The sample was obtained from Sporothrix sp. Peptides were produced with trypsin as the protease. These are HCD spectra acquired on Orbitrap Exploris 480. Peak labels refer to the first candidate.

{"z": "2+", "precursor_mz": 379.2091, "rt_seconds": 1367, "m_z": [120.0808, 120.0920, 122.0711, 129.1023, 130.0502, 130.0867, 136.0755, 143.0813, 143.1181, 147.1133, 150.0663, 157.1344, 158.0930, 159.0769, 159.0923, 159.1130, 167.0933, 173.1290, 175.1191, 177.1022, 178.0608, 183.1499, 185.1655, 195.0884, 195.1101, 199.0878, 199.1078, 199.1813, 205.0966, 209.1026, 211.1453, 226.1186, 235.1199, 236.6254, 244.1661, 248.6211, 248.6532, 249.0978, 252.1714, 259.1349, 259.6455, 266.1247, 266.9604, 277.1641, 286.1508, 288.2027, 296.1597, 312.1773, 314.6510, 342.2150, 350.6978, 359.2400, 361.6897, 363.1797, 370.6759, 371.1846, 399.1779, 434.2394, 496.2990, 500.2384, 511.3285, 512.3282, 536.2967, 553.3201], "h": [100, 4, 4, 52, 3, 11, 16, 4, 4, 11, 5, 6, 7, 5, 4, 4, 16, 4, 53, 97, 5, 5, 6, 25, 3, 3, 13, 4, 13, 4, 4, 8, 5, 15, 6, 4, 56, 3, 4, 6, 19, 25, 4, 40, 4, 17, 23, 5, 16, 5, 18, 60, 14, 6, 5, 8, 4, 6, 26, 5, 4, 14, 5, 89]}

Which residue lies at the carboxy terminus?
Arginine (R)

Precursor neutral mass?
756.404 Da = 2 × (m/z − 1.00728).

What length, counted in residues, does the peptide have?
The peptide has 7 residues.

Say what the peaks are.
ion	m/z
y1 +R	175.1191
y2 +L	288.2027
y3 +A	359.2400
y4 +H	496.2990
y4^2+	248.6532
y5 +G	553.3201
y5^2+	277.1641
y6^2+ +F	350.6978
b2 +GF	205.0966
b4 +GH	399.1779
y1-NH3	158.0930
y3-NH3	342.2150
y5-NH3	536.2967
a2	177.1022
a4	371.1846
int GH-CO	167.0933
int GH	195.0884
int HA	209.1026
int GHA	266.1247
imm F	120.0808

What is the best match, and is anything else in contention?
#1 GFGHALR (0.99)

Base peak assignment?
Ion imm F is the peak at m/z 120.0808: the immonium ion of phenylalanine.

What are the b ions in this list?
b2 and b4.